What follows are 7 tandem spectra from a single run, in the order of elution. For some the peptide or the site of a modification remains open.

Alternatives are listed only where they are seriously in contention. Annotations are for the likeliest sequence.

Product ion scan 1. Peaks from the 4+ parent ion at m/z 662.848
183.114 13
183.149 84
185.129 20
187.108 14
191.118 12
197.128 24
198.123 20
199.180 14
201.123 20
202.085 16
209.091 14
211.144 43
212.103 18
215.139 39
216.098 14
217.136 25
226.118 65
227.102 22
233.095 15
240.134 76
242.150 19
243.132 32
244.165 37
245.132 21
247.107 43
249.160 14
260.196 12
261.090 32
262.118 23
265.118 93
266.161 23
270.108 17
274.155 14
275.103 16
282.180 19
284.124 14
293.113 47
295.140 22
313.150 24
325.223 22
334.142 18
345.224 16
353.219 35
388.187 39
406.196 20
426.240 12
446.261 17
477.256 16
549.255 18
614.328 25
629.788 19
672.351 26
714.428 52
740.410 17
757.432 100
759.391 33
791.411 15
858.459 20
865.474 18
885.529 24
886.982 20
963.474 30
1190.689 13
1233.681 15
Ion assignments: 265.118 -> a2, 275.103 -> b2-H2O, 293.113 -> b2, 295.140 -> internal PQS-H2O, 313.150 -> internal PQS, 388.187 -> b3-H2O, 406.196 -> b3, 477.256 -> internal PNHK, 740.410 -> y6-NH3, 757.432 -> y6, 885.529 -> y7, 886.982 -> y15(2+), 1233.681 -> y10
ID: EYLMEPLPQSINPNHKPSNK[+43.0058]LR - 25% or EYLMEPLPQSINPNHK[+43.0058]PSNKLR - 10%

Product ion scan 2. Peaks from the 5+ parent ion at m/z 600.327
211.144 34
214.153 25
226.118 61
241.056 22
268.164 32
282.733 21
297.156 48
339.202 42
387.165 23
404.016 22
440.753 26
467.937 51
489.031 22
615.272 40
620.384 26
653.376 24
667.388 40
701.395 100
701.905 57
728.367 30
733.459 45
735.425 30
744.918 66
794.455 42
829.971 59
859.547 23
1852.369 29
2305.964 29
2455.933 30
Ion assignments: 211.144 -> b2, 620.384 -> b7, 667.388 -> y5, 733.459 -> b8
ID: LPLGAPALM[+15.9949]MSPQ[+0.9840]AVSPGLVRPELLHER with an M+1 precursor - 40% or LPLGAPALM[+15.9949]MSPQAVSPGLVRPELLHER with an M+2 precursor - 5%

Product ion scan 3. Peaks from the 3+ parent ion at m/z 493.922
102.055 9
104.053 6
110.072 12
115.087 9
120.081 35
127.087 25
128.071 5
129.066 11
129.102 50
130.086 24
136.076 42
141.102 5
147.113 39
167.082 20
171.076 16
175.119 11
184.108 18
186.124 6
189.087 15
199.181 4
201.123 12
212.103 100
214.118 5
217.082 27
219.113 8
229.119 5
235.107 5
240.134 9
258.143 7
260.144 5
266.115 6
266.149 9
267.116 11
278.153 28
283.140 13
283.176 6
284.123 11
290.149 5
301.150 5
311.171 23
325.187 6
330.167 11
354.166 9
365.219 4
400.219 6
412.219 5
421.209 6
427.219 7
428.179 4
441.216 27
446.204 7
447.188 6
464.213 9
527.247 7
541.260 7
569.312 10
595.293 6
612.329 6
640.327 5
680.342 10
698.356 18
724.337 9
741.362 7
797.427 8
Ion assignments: 102.055 -> imm E, 104.053 -> imm M, 129.102 -> y1-H2O, 130.086 -> y1-NH3, 136.076 -> imm Y, 147.113 -> y1, 189.087 -> a2, 217.082 -> b2, 260.144 -> y2-H2O, 278.153 -> y2, 311.171 -> internal PNV, 325.187 -> internal LPN, 330.167 -> b3, 400.219 -> internal VEK[+43.0058], 427.219 -> b4, 441.216 -> y3, 446.204 -> internal EK[+43.0058]Y-H2O, 464.213 -> internal EK[+43.0058]Y, 541.260 -> b5, 595.293 -> y4-NH3, 640.327 -> b6, 724.337 -> y5-NH3, 741.362 -> y5
ID: TDLPNVVEK[+43.0058]YMK - 55%

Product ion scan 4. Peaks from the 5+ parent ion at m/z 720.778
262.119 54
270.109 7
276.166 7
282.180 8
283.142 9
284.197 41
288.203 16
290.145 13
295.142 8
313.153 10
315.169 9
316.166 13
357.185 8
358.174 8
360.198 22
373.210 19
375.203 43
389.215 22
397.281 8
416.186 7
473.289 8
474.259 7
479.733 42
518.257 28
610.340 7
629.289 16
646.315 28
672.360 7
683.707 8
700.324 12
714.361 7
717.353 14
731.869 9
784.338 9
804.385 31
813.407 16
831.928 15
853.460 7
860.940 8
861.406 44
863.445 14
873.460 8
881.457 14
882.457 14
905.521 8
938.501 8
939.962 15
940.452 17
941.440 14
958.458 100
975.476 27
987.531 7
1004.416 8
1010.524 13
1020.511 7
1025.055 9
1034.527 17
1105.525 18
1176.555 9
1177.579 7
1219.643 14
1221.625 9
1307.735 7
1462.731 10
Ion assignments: 262.119 -> b2, 290.145 -> y2, 313.153 -> internal PGSA, 316.166 -> internal AFP, 358.174 -> b3-NH3, 375.203 -> b3, 389.215 -> y3, 479.733 -> y9(2+), 518.257 -> y4, 629.289 -> y5-NH3, 646.315 -> y5, 700.324 -> y6-NH3, 717.353 -> y6, 804.385 -> b7, 861.406 -> y8, 863.445 -> y16-NH3(2+), 940.452 -> y9-H2O, 941.440 -> y9-NH3, 958.458 -> y9, 1105.525 -> y10, 1176.555 -> y11
ID: NFLAGDK[+58.0055]DNVISQIQRPVKELAFPGSAQEVDR - 15% or NFLAGDKDNVISQIQRPVK[+58.0055]ELAFPGSAQEVDR - 15%

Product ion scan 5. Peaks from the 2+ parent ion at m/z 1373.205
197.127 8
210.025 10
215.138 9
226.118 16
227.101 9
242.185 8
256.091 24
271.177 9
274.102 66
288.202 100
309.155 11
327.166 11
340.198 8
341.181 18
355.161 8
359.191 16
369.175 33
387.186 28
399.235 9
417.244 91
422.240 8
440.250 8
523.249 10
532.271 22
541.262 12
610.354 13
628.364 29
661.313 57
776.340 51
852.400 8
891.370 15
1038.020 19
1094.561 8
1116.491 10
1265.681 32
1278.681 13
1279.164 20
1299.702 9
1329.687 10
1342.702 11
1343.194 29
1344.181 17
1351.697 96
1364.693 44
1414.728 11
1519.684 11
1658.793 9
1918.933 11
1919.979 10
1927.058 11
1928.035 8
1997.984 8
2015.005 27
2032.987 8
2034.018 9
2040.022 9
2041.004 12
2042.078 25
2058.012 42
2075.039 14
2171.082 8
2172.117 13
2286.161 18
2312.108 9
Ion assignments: 197.127 -> internal TI-H2O, 215.138 -> internal TI, 226.118 -> internal PAG, 256.091 -> b3-H2O, 271.177 -> y2-NH3, 274.102 -> b3, 288.202 -> y2, 327.166 -> internal PAGT, 359.191 -> a4, 369.175 -> b4-H2O, 387.186 -> b4, 399.235 -> y3-H2O, 417.244 -> y3, 440.250 -> internal PAGTI, 532.271 -> y4, 541.262 -> b5-NH3, 661.313 -> y5, 776.340 -> y6, 891.370 -> y7, 1038.020 -> y18(2+), 1094.561 -> y19(2+), 1364.693 -> parent-NH3(2+), 1519.684 -> y12-NH3, 2058.012 -> y18-NH3, 2075.039 -> y18, 2171.082 -> y19-NH3
ID: GDTIK[+43.0058]LPAGTIVYLVNRDDEDELR - 40%

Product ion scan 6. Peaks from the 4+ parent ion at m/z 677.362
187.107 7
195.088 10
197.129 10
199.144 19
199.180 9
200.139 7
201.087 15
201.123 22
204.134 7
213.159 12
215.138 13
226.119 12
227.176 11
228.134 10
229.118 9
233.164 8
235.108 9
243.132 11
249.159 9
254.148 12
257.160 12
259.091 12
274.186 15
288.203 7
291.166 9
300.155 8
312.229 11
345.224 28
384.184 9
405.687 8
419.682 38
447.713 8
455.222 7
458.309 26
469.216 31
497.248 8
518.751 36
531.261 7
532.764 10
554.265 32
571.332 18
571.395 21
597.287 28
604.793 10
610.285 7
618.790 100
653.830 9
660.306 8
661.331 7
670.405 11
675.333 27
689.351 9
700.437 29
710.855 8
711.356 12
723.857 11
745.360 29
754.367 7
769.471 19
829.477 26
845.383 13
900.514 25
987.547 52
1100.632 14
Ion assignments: 187.107 -> internal SV, 195.088 -> b2, 199.144 -> internal VV, 199.180 -> internal LL-CO, 201.087 -> internal AE, 201.123 -> internal LS, 213.159 -> internal VL, 215.138 -> internal EI-CO, 227.176 -> internal LL, 243.132 -> internal EI, 257.160 -> y2-NH3, 259.091 -> internal EE, 274.186 -> y2, 300.155 -> internal VAE, 345.224 -> y3, 419.682 -> b7(2+), 458.309 -> y4, 469.216 -> b8(2+), 518.751 -> b9(2+), 554.265 -> b10(2+), 571.395 -> y5, 618.790 -> b11(2+), 675.333 -> b12(2+), 700.437 -> y6, 710.855 -> b13(2+), 711.356 -> b13(2+) iso1, 745.360 -> b14-H2O(2+), 754.367 -> b14(2+), 829.477 -> y7, 900.514 -> y8, 987.547 -> y9, 1100.632 -> y10
ID: HGGK[+43.0058]DYHVVAEIASVLSAEELLAVR - 75% or [+43.0058]-HGGKDYHVVAEIASVLSAEELLAVR - 5%

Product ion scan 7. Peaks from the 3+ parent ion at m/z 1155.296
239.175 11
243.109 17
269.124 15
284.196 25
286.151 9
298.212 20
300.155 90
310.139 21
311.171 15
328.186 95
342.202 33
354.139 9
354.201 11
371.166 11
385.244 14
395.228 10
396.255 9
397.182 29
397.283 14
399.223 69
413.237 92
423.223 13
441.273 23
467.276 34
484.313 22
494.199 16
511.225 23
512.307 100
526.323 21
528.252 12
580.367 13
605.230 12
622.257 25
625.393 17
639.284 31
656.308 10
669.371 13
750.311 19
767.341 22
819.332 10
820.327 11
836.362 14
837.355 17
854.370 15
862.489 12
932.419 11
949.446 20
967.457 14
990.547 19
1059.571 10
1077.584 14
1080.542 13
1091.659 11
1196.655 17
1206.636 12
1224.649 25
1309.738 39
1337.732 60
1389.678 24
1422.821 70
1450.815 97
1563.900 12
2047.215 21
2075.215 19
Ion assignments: 310.139 -> y3, 328.186 -> b3, 423.223 -> y4, 441.273 -> b4, 484.313 -> a5, 512.307 -> b5, 625.393 -> b6, 1091.659 -> b10, 1389.678 -> y13, 2047.215 -> a19, 2075.215 -> b19
ID: VLDLAIPVNRPGQIQSFLLPGNQNQQSILSGF - 90%
Formula: C156H251N43O46
Share of listed intensity explained: 22%

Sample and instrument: Enzyme used for proteolysis: trypsin. Fragmentation mode: HCD.